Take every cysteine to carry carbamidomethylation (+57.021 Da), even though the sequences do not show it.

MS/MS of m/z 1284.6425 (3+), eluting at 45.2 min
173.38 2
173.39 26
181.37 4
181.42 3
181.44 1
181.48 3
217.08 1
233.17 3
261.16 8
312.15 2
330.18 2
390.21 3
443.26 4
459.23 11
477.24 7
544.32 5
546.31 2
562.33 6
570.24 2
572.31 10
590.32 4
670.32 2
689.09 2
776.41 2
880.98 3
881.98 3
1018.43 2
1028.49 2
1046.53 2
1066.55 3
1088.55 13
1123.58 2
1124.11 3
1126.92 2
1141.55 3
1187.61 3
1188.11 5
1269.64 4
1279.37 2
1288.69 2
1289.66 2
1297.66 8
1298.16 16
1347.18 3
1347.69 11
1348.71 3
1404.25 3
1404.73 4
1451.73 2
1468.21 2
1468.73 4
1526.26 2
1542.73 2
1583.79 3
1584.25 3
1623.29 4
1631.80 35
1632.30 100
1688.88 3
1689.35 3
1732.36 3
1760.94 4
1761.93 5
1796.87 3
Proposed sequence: FLESIPDDEIVGYEIANGEPIVYELDQDNKVISK
Assignment confidence: highly likely, 90%
Mods: none
Calculated monoisotopic mass: 3850.9040 Da
Precursor mass error: +0.4 ppm
Explained intensity: 63%
Bond coverage: 11 of 33
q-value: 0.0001
From protein: 2,3-bisphosphoglycerate-dependent phosphoglycerate mutase (gpmA, A0A0D8FVC7)
Position in protein: 192-225
Organism: Ferrimicrobium acidiphilum
Observed mass: 3850.906 Da
Order taken from the database: F1-L2, P6-I10, G12-Y13, E14-I15, A16-E19, P20-V22, E24-K34
Marked peaks: 1288.69 y11, 1451.73 y12, 1760.94 y15, 880.98 y15 2+, 1066.55 y19 2+, 1187.61 y21 2+, 1297.66 y23 2+, 1347.18 y24 2+, 1631.80 y29 2+, 261.16 b2, 390.21 b3, 477.24 b4, 590.32 b5, 1623.29 y29-NH3 2+, 459.23 b4-H2O, 572.31 b5-H2O, 1141.55 b10-H2O, 233.17 a2, 562.33 a5, 570.24 int. PDDEI, 1188.11 y21 2+ 13C, 1298.16 y23 2+ 13C, 1632.30 y29 2+ 13C, 1761.93 y15 13C

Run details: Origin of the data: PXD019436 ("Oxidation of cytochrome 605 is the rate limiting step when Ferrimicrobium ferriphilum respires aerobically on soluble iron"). organism=Ferrimicrobium acidiphilum DSM 19497. Sample conditions: run type: fraction series; strain: DSM 19497; material: cells; fraction: basic reverse phase fraction 09. The digest was prepared with trypsin. The instrument in this experiment was Orbitrap Fusion; ions were fragmented by HCD.